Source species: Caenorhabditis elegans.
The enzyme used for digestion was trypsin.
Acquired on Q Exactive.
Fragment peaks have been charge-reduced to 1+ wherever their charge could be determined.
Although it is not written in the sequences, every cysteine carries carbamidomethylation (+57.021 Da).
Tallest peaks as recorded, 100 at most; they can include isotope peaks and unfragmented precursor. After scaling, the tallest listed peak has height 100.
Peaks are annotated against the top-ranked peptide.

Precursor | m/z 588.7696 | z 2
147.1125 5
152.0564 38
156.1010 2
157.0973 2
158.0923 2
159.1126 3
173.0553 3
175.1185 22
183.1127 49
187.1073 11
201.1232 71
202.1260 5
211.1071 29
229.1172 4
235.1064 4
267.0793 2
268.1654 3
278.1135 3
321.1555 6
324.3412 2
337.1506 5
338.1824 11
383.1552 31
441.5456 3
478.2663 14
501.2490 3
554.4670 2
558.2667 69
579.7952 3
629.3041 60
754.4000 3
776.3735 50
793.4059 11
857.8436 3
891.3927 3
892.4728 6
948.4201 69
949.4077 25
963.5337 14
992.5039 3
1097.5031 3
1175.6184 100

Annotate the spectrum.
157.0973: internal-VG; 158.0923: y1-NH3; 173.0553: internal-GD; 175.1185: y1; 201.1232: a2; 202.1260: a2 M+1; 211.1071: b2-H2O; 229.1172: b2; 321.1555: y2-NH3; 338.1824: y2; 383.1552: b4-H2O; 501.2490: y3; 558.2667: y4; 629.3041: y5; 776.3735: y6; 891.3927: y7; 948.4201: y8

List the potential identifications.
EVGDFAGYYR (0.99)

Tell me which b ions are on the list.
b2.

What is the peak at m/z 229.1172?
The peak at m/z 229.1172 is assigned to b2, which represents the first 2 residues (EV), charge 1+.

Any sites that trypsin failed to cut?
Zero.